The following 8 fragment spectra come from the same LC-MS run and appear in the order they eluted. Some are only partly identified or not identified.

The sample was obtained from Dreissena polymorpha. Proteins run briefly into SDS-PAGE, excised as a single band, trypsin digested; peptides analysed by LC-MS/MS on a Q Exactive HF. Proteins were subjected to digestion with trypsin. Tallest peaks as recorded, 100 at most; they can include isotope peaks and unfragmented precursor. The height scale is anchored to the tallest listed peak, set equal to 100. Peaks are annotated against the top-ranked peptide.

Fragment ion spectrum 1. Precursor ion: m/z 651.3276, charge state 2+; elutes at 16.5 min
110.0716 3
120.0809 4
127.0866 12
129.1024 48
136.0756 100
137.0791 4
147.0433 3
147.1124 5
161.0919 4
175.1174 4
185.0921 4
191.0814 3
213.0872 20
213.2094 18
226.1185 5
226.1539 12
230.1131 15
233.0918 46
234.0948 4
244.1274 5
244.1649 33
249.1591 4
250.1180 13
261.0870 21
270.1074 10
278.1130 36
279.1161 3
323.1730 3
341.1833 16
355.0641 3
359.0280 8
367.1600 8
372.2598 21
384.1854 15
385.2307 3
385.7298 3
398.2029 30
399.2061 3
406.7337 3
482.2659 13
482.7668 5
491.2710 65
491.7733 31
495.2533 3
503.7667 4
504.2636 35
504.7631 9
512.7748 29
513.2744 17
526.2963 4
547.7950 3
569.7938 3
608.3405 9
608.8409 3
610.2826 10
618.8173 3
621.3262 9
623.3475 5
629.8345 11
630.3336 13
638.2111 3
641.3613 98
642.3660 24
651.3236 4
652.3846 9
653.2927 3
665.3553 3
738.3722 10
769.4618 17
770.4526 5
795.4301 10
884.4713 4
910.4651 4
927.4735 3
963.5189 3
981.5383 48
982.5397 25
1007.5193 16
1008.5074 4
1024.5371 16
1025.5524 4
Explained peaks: no ion series assigned
Sequence: no peptide assigned
Observed mass: 1300.641 Da

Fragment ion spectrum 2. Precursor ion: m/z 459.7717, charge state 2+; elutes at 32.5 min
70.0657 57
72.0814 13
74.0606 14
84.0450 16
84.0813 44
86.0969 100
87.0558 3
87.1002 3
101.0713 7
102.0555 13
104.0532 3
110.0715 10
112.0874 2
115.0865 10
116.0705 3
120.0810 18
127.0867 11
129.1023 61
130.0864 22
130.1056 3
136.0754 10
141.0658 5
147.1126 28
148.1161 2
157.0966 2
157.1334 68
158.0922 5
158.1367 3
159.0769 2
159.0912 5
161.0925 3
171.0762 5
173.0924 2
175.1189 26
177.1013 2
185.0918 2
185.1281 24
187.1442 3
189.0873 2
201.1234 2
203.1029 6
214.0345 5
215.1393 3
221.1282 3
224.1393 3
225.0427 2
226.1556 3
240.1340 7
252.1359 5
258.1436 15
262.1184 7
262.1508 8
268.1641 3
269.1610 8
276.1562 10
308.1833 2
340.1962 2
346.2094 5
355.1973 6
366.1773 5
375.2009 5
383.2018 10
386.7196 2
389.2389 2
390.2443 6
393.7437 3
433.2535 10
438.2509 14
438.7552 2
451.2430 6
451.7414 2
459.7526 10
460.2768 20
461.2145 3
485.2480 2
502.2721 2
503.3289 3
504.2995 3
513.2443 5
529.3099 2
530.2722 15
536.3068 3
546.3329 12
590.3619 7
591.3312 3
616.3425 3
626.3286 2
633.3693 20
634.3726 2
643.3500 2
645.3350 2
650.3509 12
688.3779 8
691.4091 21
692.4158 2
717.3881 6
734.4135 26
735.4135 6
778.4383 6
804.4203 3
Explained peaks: 74.06 -> T immonium, 86.10 -> L/I immonium, 87.10 -> L/I immonium isotope, 112.09 -> R-NH3 immonium, 157.13 -> a2, 158.09 -> y1-NH3, 158.14 -> a2 isotope, 175.12 -> y1, 185.13 -> b2, 262.15 -> y2, 268.16 -> b3-H2O, 308.18 -> y5-H2O++, 355.20 -> b4-H2O, 433.25 -> y3, 529.31 -> y4-NH3, 546.33 -> y4, 616.34 -> y5-NH3, 633.37 -> y5, 634.37 -> y5 isotope, 717.39 -> y6-NH3, 734.41 -> y6, 735.41 -> y6 isotope
Sequence: ALTSLK(carb)SR
Confidence: highly likely
PTMs: carbamylation on K6; Species: Dreissena polymorpha; Observed mass: 917.529 Da; Order taken from the database: A1-L2

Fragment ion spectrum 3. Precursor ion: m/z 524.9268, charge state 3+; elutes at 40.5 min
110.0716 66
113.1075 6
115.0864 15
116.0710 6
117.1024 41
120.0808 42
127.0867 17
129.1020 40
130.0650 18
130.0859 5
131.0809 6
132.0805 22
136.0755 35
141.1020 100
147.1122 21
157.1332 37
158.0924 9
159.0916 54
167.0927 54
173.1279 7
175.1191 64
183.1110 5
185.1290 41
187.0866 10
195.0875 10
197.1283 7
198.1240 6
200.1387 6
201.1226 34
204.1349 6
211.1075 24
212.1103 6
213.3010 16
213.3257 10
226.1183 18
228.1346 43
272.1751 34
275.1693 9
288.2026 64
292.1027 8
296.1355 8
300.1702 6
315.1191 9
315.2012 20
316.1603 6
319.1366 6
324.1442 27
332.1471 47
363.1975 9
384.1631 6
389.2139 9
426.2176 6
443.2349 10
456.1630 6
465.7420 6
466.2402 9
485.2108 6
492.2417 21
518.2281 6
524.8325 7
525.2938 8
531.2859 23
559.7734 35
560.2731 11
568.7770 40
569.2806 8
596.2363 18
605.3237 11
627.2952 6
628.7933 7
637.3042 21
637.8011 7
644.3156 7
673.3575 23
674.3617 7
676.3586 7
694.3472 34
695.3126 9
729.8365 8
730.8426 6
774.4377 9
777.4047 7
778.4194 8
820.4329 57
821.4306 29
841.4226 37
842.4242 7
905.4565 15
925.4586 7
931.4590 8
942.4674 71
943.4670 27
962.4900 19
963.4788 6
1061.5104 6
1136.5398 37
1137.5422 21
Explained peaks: 110.07 -> H immonium, 158.09 -> y1-NH3, 159.09 -> W immonium, 175.12 -> y1, 272.18 -> a2, 296.14 -> b5-H2O++, 300.17 -> b2, 363.20 -> y3, 389.21 -> y7++, 492.24 -> y4, 605.32 -> y5, 627.30 -> y12-H2O++, 676.36 -> y6, 777.40 -> y7, 905.46 -> y8, 962.49 -> y9, 1061.51 -> b10-H2O
Sequence: LWGDHGQTALETSR as its M+2 isotope
Confidence: almost certain
PTMs: none; Observed mass: 1571.759 Da (M+2 peak); Order taken from the database: L1-W2, G3-H5, T12-S13

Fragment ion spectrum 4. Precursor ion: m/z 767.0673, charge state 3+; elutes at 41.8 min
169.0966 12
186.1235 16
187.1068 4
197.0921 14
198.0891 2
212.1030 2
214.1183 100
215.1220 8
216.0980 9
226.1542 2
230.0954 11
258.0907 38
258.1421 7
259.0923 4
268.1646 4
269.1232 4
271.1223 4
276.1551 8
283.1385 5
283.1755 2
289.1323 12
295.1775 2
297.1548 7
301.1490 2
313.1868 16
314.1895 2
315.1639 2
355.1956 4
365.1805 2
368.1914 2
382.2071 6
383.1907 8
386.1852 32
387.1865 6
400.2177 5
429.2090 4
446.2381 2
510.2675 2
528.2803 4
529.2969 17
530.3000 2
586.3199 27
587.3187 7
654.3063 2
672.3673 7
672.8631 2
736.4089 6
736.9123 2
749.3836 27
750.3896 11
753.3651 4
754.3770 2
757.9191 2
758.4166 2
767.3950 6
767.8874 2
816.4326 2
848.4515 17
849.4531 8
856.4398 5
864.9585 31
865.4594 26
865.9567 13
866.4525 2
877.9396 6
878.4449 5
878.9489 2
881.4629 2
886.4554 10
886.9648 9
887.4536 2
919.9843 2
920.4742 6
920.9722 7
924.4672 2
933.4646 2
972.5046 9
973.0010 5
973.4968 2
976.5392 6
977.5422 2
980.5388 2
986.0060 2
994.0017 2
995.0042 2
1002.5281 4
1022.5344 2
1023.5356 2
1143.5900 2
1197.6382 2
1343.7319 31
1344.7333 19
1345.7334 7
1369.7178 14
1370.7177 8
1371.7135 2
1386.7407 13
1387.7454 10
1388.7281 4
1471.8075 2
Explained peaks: no ion series assigned
Sequence: unidentified
Observed mass: 2298.180 Da

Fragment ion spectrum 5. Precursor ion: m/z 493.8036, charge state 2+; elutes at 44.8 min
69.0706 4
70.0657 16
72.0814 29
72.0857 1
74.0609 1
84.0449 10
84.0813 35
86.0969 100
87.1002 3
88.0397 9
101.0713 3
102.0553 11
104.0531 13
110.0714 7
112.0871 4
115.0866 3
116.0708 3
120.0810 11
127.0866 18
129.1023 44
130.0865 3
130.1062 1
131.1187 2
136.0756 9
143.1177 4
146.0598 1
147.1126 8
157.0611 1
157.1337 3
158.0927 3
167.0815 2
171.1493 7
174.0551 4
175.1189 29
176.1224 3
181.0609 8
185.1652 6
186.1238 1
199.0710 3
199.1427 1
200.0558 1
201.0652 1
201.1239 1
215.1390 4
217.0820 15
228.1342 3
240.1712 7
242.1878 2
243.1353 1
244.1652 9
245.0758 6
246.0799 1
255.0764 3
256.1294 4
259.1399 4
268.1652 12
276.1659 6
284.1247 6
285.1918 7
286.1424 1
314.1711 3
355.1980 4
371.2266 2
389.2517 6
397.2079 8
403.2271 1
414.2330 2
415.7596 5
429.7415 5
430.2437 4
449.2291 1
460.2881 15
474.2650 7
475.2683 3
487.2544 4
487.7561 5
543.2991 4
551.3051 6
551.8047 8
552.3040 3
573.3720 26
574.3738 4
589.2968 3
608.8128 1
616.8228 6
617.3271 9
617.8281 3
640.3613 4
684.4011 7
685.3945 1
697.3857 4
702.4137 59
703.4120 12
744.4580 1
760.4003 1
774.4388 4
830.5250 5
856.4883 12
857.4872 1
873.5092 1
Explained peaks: 74.06 -> T immonium, 84.04 -> E-H2O immonium, 86.10 -> L/I immonium, 87.10 -> L/I immonium isotope, 102.06 -> E immonium, 112.09 -> R-NH3 immonium, 158.09 -> y1-NH3, 175.12 -> y1, 176.12 -> y1 isotope, 259.14 -> y2-NH3, 268.17 -> b2-NH3, 276.17 -> y2, 285.19 -> b2, 314.17 -> int ELA, 389.25 -> y3, 397.21 -> b3-NH3, 414.23 -> b3, 460.29 -> y4, 573.37 -> y5, 574.37 -> y5 isotope, 684.40 -> y6-H2O, 685.39 -> y6-NH3, 702.41 -> y6, 703.41 -> y6 isotope, 856.49 -> y7-NH3, 857.49 -> y7-NH3 isotope, 873.51 -> y7
Sequence: IK(carb)ELAITR
Confidence: highly likely
PTMs: carbamylation on K2; Observed mass: 985.593 Da; Order taken from the database: none

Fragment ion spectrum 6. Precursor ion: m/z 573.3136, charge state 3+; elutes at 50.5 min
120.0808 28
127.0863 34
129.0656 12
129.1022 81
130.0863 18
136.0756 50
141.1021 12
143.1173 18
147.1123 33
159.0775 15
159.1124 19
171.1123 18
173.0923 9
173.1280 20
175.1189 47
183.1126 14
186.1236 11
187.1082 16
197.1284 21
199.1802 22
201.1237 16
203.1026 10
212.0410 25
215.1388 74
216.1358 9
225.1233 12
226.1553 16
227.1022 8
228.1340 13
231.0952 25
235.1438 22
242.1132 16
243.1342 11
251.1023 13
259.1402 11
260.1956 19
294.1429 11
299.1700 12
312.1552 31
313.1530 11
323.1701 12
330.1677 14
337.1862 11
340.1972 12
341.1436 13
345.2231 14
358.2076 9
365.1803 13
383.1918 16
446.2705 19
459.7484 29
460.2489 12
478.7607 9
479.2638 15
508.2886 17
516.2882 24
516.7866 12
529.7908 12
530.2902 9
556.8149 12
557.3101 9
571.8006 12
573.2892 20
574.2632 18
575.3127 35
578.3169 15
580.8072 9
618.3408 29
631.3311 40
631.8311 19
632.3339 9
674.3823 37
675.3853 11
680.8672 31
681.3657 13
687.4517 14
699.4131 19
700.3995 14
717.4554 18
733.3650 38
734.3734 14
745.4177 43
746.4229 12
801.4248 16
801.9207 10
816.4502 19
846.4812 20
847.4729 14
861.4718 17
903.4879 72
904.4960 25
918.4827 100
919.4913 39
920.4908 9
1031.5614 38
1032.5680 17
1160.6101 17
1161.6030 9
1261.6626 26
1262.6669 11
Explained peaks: 159.11 -> a2, 175.12 -> y1, 187.11 -> b2, 312.16 -> int VTE-H2O, 330.17 -> int VTE, 340.20 -> b3-H2O, 345.22 -> y3, 358.21 -> b3, 459.75 -> y8++, 460.25 -> y8++ isotope, 516.29 -> y9++, 516.79 -> y9++ isotope, 580.81 -> y10++, 618.34 -> y5, 631.33 -> y11++, 631.83 -> y11++ isotope, 632.33 -> y11++ 2nd isotope, 680.87 -> y12++, 681.37 -> y12++ isotope, 733.37 -> y6, 734.37 -> y6 isotope, 801.42 -> y14-NH3++, 801.92 -> y14-NH3++ isotope, 861.47 -> y7, 918.48 -> y8, 919.49 -> y8 isotope, 920.49 -> y8 2nd isotope, 1031.56 -> y9, 1032.57 -> y9 isotope, 1160.61 -> y10, 1261.66 -> y11, 1262.67 -> y11 isotope
Sequence: VSK(carb)VTEIGKDC(cam)IGLR
Confidence: highly likely
PTMs: carbamylation on K3 and carbamidomethylation on C11; Observed mass: 1716.919 Da; Order taken from the database: V1-S2, C11-I12, G13-L14

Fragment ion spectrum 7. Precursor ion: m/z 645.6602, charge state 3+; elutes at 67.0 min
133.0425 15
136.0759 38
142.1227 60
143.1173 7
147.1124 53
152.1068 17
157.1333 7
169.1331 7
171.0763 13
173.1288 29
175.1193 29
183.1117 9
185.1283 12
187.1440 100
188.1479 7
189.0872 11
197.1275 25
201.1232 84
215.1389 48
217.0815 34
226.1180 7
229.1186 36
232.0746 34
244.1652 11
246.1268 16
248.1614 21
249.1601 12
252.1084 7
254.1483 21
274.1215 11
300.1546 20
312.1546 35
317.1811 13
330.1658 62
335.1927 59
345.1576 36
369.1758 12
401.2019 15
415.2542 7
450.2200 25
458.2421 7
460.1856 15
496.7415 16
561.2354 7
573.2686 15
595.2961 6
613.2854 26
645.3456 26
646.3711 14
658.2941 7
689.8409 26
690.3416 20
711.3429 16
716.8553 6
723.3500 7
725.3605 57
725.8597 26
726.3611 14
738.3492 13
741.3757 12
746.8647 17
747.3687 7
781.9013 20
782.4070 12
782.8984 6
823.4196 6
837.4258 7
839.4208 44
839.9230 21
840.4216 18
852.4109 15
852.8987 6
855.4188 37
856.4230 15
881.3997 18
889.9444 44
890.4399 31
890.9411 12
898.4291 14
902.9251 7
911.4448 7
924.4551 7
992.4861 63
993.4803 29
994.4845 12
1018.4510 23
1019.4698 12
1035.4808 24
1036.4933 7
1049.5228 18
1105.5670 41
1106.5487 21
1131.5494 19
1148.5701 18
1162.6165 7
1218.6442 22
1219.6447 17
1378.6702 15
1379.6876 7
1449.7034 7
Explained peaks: no ion series assigned
Sequence: unidentified
Observed mass: 1933.959 Da

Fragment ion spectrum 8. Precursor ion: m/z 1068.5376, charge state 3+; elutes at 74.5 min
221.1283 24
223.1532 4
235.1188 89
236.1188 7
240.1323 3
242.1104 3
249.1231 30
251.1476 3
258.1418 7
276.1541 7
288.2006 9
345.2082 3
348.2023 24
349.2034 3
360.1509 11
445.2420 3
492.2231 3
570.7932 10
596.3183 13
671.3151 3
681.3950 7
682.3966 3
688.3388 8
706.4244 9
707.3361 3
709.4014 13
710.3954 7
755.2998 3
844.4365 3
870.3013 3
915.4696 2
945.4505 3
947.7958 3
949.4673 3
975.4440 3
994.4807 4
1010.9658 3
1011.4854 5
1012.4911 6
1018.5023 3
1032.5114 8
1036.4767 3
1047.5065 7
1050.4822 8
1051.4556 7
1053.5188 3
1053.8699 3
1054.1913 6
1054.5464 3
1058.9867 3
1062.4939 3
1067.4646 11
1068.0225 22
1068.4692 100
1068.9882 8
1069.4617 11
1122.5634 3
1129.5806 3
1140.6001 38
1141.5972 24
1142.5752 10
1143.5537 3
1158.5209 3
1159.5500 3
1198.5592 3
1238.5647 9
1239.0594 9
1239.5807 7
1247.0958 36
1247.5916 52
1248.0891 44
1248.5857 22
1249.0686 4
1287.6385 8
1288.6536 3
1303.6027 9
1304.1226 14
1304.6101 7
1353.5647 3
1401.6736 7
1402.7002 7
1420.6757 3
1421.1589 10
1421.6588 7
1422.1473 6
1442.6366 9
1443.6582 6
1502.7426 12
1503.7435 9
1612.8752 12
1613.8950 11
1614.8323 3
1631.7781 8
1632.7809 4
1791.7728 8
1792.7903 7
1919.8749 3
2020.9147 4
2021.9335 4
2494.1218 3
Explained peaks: 221.13 -> a2, 249.12 -> b2, 258.14 -> y2-H2O, 276.15 -> y2, 348.20 -> int IPH, 349.20 -> int IPH isotope, 360.15 -> int PFD, 492.22 -> y4, 570.79 -> y10++, 596.32 -> b5, 671.32 -> y6-NH3, 688.34 -> y6, 709.40 -> b6, 844.44 -> y7, 915.47 -> y8, 1010.97 -> y17++, 1058.99 -> y18-NH3++, 1122.56 -> y10-H2O, 1140.60 -> y10, 1141.60 -> y10 isotope, 1198.56 -> y20++, 1238.56 -> y21-NH3++, 1239.06 -> y21-NH3++ isotope, 1247.10 -> y21++, 1247.59 -> y21++ isotope, 1248.09 -> y21++ 2nd isotope, 1248.59 -> y21++ 3rd isotope, 1249.07 -> b21-NH3++, 1287.64 -> y11, 1303.60 -> y22++, 1401.67 -> y12, 1420.68 -> y24++, 1502.74 -> y13, 1503.74 -> y13 isotope, 1631.78 -> y14, 1632.78 -> y14 isotope, 1919.87 -> y16, 2020.91 -> y17, 2021.93 -> y17 isotope
Sequence: TFIPHIPFDITQC(cam)ETNFPQARPVSEEK as its M+2 isotope
Confidence: highly likely
PTMs: carbamidomethylation on C13; Species: Dreissena polymorpha; Observed mass: 3202.591 Da (M+2 peak); Order taken from the database: T1-F2, P4-H5, F8-I10, Q12-C13, P18-Q19, P22-V23, S24-E25, E26-K27